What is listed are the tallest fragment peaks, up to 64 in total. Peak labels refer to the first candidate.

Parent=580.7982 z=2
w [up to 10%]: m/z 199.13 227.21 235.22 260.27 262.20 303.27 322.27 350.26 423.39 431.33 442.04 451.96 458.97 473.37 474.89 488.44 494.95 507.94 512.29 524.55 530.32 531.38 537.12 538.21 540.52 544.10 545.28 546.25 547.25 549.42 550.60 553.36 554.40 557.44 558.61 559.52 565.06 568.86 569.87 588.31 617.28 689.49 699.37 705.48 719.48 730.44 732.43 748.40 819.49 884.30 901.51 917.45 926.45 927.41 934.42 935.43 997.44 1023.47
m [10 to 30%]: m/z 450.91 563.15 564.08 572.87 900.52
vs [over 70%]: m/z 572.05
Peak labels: 431.33 -> y3 +QQR; 617.28 -> y5 +SV; 732.43 -> y6 +D; 819.49 -> y7 +S; 934.42 -> y8 +D; 227.21 -> b2 +LL; 544.10 -> b5 +DSD; 730.44 -> b7 +SV; 512.29 -> y4-18; 572.05 -> prec-18^2+; 935.43 -> y8 iso1
Candidate sequences:
* LLDSDSVQQR (confidence 0.99)
Formula: C47H81N15O19
Precursor error: -1.3 ppm
Explained intensity: 40%
Backbone bonds with an ion: 5 of 9
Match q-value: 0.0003
Measured neutral mass: 1159.582 Da

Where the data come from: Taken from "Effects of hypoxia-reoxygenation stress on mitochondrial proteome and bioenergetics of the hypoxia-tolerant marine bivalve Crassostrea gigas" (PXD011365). Species: Magallana gigas. Sample details: material: gill mitochondria; extract: phosphoprotein-enriched mitochondrial proteins. enzyme=trypsin. Fragments were measured at unit resolution, so match them within 0.5 m/z.